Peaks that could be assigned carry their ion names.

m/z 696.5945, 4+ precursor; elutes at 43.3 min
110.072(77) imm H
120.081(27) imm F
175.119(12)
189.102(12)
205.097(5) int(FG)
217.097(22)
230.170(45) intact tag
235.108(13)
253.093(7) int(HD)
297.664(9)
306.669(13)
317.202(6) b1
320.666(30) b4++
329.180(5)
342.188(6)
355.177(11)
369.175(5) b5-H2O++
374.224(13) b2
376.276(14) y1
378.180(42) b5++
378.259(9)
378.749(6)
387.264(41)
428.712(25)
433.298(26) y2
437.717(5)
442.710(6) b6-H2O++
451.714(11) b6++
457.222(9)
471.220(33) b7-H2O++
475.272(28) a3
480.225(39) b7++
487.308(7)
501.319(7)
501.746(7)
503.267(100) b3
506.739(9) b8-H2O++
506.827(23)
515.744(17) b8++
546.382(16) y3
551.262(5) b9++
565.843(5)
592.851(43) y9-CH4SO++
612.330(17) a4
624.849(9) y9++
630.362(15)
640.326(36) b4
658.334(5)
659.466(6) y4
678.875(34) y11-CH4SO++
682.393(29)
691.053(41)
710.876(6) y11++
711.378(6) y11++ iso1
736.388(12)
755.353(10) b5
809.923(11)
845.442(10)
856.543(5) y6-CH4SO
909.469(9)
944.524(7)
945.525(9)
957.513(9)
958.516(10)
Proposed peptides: {"(+229.16)-SGEHDFGAAFDGDGDRNM(+15.99)ILGK(+229.16)": "confident, 99%"}
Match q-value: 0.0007

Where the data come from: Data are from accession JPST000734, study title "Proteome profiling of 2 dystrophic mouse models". organism=Mus musculus. Conditions of this sample: strain: C57BL/6 background; material: tibialis anterior muscle; health: mixed: healthy and Duchenne muscular dystrophy models; time: 80 weeks of age; multiplexed genotypes: wild type, mdx, mdx52 (3 mice each); fraction: IEF fraction 31. The proteins underwent trypsin digestion. Instrument: Q Exactive (fragmentation by HCD).